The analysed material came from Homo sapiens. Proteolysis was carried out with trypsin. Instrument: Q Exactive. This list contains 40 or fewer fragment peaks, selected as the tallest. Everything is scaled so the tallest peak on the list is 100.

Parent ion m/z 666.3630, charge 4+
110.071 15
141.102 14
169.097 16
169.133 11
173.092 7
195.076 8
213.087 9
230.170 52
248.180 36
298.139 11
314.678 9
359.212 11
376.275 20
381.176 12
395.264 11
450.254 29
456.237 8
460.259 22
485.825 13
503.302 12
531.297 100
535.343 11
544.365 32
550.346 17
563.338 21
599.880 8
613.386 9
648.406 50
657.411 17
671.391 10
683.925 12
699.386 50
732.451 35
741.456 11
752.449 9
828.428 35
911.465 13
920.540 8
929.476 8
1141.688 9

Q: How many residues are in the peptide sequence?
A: 19 residues in total.

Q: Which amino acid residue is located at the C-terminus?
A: It is lysine (K).

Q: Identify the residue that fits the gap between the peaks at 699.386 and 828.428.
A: Difference 129.042, in line with glutamate (E) (residue mass 129.043).

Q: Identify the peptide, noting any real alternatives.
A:
  [TMT6plex]-ETAPAETATPAPVEK[TMT6plex]S[Phospho]PAK[TMT6plex] - very strong, 99%

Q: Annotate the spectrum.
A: 376.28 = y1, 544.37 = y3, 359.21 = b1, 460.26 = b2, 531.30 = b3, 699.39 = b5, 828.43 = b6, 929.48 = b7, 613.39 = y4-H3PO4, 485.83 = y5-H3PO4^2, 550.35 = y6-H3PO4^2, 599.88 = y7-H3PO4^2, 648.41 = y8-H3PO4^2, 683.93 = y9-H3PO4^2, 732.45 = y10-H3PO4^2, 911.47 = b7-H2O, 503.30 = a3, 671.39 = a5, 141.10 = int(AP-CO), 169.10 = int(AP), 173.09 = int(TA), 298.14 = int(PAE), 230.17 = whole tag

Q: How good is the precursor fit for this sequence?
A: Calculated m/z: 666.3632; error: -0.2 ppm.

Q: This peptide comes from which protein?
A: Histone H1.5 (H1-5, P16401), residues 3 to 21.

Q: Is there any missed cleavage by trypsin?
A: 1 skipped, after K15.